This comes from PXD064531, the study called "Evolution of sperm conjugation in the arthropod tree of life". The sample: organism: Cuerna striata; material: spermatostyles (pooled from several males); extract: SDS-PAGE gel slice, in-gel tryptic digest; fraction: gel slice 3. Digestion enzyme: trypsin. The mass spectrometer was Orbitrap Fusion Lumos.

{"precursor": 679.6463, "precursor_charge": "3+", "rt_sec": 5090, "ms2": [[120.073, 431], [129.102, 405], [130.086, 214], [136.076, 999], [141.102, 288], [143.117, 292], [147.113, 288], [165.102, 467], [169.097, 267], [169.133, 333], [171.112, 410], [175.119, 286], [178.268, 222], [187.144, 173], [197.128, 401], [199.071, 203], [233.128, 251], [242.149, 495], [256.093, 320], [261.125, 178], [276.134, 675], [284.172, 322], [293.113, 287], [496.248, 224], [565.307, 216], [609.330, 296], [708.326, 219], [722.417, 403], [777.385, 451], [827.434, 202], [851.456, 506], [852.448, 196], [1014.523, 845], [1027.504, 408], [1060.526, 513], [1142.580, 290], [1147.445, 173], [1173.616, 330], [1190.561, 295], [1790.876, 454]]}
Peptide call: FQLQPVLM[+15.9949]EEYEDDHK (60%)
Observed mass: 2035.917 Da
Assignments:
- 129.10: y1-H2O
- 130.09: y1-NH3
- 136.08: Y immonium
- 147.11: y1
- 276.13: b2
- 284.17: y2